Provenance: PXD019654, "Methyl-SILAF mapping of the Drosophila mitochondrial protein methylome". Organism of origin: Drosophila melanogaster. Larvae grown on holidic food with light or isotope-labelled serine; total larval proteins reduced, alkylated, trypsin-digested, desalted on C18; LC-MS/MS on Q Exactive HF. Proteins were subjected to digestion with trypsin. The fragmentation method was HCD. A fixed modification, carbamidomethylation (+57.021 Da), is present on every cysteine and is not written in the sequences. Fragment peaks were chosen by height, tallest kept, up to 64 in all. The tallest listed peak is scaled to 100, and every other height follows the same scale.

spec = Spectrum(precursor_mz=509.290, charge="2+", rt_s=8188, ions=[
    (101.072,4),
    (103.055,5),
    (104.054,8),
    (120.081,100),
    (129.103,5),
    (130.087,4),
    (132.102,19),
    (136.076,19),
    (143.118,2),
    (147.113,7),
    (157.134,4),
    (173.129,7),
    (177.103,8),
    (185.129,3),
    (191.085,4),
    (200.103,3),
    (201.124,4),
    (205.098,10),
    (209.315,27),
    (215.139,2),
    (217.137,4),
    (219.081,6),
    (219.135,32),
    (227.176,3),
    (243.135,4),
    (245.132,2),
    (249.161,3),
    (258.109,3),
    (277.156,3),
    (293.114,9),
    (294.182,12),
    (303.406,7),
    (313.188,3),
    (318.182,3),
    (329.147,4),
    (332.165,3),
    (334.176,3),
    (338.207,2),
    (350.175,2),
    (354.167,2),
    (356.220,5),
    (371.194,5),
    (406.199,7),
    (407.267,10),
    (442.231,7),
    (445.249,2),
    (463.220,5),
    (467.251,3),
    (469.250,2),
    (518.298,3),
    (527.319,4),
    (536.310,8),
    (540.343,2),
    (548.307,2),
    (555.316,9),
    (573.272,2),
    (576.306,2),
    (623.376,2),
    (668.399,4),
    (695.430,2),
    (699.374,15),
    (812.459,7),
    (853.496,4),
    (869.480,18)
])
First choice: LAQELLMSL
Conf.: 0.99
Molecular formula: C45H80N10O14S; Monoisotopic mass: 1016.5576 Da; Matched intensity: 26%; Bond coverage: 7 of 8; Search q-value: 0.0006; Measured neutral mass: 1016.565 Da; Peptide ends: one end was not made by the enzyme
Explained peaks:
* 132.102 = y1
* 219.135 = y2
* 350.175 = y3
* 185.129 = b2
* 313.188 = b3
* 442.231 = b4
* 555.316 = b5
* 668.399 = b6
* 201.124 = y2-H2O
* 332.165 = y3-H2O
* 445.249 = y4-H2O
* 157.134 = a2
* 527.319 = a5
* 329.147 = internal-AQE
* 338.207 = internal-ELL-H2O
* 356.220 = internal-ELL
* 371.194 = internal-QEL
* 101.072 = imm. Q
* 104.054 = imm. M